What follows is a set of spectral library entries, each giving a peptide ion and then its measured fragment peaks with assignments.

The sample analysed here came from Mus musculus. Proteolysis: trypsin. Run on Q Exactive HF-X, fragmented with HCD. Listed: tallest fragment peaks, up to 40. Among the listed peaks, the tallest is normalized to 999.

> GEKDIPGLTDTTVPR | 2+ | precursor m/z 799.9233
110.072 (36)
120.081 (46)
129.103 (290)
130.087 (35)
136.076 (54)
147.113 (91)
226.119 (40)
299.061 (38)
302.797 (55)
341.220 (71)
357.212 (47) int. KDI
360.227 (36)
371.156 (53)
409.221 (43)
412.183 (78) b4-H2O
430.193 (310) b4
470.221 (36)
498.725 (59)
515.284 (127) a5
543.276 (299) b5
564.239 (35)
573.332 (57) y5
685.798 (34)
750.382 (133)
750.856 (75)
778.369 (65)
778.700 (71)
789.407 (92) y7
899.436 (42)
902.481 (37) y8
947.427 (45)
959.519 (40) y9
987.514 (59)
1056.569 (999) y10
1129.567 (39)
1153.582 (106)
1154.568 (43)
1169.644 (87) y11
1284.684 (57) y12
1402.678 (48)
Estimated confidence: 99%

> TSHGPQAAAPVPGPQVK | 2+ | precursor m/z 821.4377
129.102 (125) y1-H2O
186.087 (47)
195.088 (46) int. HG
216.582 (100)
216.609 (204)
226.118 (65) int. PQ
290.126 (59)
299.170 (82)
308.136 (100) b3-H2O
310.114 (63)
326.146 (190) b3
380.193 (130) int. PGPQ
383.165 (154) b4
416.296 (66)
471.291 (119) y4
479.260 (125) int. PGPQV
557.782 (79) b12 2+
607.353 (45)
608.282 (61) b6
625.367 (999) y6
679.314 (86) b7
727.399 (267) y15 2+
750.349 (175) b8
773.428 (55)
793.391 (47)
803.903 (47)
804.391 (103)
812.905 (139)
813.399 (230)
813.890 (67)
829.428 (57)
892.516 (131) y9
963.558 (120) y10
1017.514 (299) b11
1034.598 (49) y11
1114.544 (324) b12
1215.577 (95)
1259.713 (158) y13
1260.700 (71)
1316.728 (204) y14
Estimated confidence: 98%